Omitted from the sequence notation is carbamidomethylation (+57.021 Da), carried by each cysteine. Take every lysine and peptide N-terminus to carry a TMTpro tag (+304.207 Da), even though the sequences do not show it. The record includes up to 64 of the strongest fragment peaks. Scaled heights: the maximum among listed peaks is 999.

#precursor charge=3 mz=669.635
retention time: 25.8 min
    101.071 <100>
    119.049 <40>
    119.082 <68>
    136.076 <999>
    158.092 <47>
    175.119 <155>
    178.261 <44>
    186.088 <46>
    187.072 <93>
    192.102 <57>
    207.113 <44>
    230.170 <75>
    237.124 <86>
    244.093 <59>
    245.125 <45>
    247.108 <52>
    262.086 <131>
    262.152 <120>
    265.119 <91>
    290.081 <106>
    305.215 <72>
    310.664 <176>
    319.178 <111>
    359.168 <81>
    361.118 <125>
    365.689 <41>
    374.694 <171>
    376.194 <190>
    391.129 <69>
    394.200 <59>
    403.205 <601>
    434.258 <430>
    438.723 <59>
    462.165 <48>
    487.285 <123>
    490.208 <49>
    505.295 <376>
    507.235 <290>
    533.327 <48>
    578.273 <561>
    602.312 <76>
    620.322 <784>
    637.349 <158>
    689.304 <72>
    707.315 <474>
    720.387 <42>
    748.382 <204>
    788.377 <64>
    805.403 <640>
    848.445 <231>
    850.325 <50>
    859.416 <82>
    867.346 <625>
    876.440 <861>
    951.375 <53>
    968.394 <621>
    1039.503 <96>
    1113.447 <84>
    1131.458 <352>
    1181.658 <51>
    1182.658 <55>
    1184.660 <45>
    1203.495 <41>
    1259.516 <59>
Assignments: {"175.119": "y1 +R", "262.152": "y2 +S", "376.194": "y3 +N", "507.235": "y4 +M", "578.273": "y5 +A", "707.315": "y6 +E", "867.346": "y7 +C", "968.394": "y8 +T", "1131.458": "y9 +Y", "1259.516": "y11 +GA", "434.258": "b1 +E", "505.295": "b2 +A", "620.322": "b3 +D", "748.382": "b4 +Q", "805.403": "b5 +G", "876.440": "b6 +A", "1039.503": "b7 +Y", "158.092": "y1-NH3", "245.125": "y2-NH3", "359.168": "y3-NH3", "490.208": "y4-NH3", "689.304": "y6-H2O", "850.325": "y7-NH3", "951.375": "y8-NH3", "1113.447": "y9-H2O", "487.285": "b2-H2O", "602.312": "b3-H2O", "788.377": "b5-NH3", "859.416": "b6-NH3", "720.387": "a4", "848.445": "a6", "186.088": "internal-QG", "187.072": "internal-AD", "237.124": "internal-YT-CO", "244.093": "internal-DQ", "247.108": "internal-YT-H2O", "262.086": "internal-TC", "265.119": "internal-YT", "290.081": "internal-CE", "361.118": "internal-CEA", "391.129": "internal-TCE", "462.165": "internal-TCEA", "101.071": "Imm-Q", "136.076": "Imm-Y", "305.215": "whole tag"}
Sequence: EADQGAYTCEAMNSR (confident)
PTMs: only the fixed ones
Chemical formula: C74[13C]7H128N22[15N]2O31S2
Theoretical neutral mass: 2005.8794 Da
Share of listed intensity explained: 84%
Bonds covered: 14 of 14
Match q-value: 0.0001
Residues whose order the peaks leave open: none

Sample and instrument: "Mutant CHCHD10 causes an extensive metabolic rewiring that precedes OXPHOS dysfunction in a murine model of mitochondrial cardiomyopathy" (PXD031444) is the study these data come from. In terms of species, the sample is from Mus musculus. The sample: material: heart. The protease used was trypsin. The mass spectrometer used was Orbitrap Fusion Lumos, with HCD as the fragmentation method.